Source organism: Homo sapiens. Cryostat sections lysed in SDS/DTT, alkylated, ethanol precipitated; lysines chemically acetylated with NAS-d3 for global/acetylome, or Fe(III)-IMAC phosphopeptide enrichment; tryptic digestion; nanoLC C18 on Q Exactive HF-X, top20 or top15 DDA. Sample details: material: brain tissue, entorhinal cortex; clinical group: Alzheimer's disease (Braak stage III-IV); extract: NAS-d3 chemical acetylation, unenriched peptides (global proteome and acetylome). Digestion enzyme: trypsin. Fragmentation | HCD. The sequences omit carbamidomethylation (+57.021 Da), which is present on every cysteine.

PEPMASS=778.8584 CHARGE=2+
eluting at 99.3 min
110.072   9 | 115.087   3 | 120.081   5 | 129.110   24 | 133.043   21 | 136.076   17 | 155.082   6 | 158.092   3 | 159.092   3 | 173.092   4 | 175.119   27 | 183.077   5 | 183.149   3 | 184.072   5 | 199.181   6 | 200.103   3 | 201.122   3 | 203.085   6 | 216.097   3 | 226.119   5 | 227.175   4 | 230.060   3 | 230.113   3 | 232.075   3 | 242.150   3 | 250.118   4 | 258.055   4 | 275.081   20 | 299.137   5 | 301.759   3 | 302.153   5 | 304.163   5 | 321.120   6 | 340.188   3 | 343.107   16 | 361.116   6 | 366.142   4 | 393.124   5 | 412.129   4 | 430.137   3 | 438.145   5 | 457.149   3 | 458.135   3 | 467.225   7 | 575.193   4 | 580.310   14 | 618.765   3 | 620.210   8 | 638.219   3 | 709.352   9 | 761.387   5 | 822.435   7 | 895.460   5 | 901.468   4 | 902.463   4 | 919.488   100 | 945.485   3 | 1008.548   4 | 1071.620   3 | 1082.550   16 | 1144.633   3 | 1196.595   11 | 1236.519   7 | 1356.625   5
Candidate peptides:
* EACNYPLELYER - 0.99
Matched intensity: 65%
Cleavages seen: 10 of 11
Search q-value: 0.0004
Species: Homo sapiens
Observed mass: 1555.702 Da
Specificity: one end was not made by the enzyme
Fragment ions:
110.072   9 "n/a" | 115.087   3 "n/a" | 120.081   5 "n/a" | 129.110   24 "n/a" | 133.043   21 "imm C(cam)" | 136.076   17 "imm Y" | 155.082   6 "n/a" | 158.092   3 "y1-NH3" | 159.092   3 "n/a" | 173.092   4 "a2" | 175.119   27 "y1" | 183.077   5 "b2-H2O" | 183.149   3 "n/a" | 184.072   5 "n/a" | 199.181   6 "n/a" | 200.103   3 "n/a" | 201.122   3 "n/a" | 203.085   6 "n/a" | 216.097   3 "n/a" | 226.119   5 "n/a" | 227.175   4 "n/a" | 230.060   3 "n/a" | 230.113   3 "n/a" | 232.075   3 "internal-AC" | 242.150   3 "n/a" | 250.118   4 "n/a" | 258.055   4 "n/a" | 275.081   20 "internal-CN" | 299.137   5 "n/a" | 301.759   3 "n/a" | 302.153   5 "n/a" | 304.163   5 "y2" | 321.120   6 "n/a" | 340.188   3 "internal-PLE" | 343.107   16 "b3-H2O" | 361.116   6 "b3" | 366.142   4 "n/a" | 393.124   5 "n/a" | 412.129   4 "n/a" | 430.137   3 "n/a" | 438.145   5 "internal-CNY" | 457.149   3 "b4-H2O" | 458.135   3 "b4-NH3" | 467.225   7 "y3" | 575.193   4 "n/a" | 580.310   14 "y4" | 618.765   3 "n/a" | 620.210   8 "b5-H2O" | 638.219   3 "b5" | 709.352   9 "y5" | 761.387   5 "n/a" | 822.435   7 "y6" | 895.460   5 "n/a" | 901.468   4 "n/a" | 902.463   4 "y7-NH3" | 919.488   100 "y7" | 945.485   3 "n/a" | 1008.548   4 "n/a" | 1071.620   3 "n/a" | 1082.550   16 "y8" | 1144.633   3 "n/a" | 1196.595   11 "y9" | 1236.519   7 "b10-NH3" | 1356.625   5 "y10"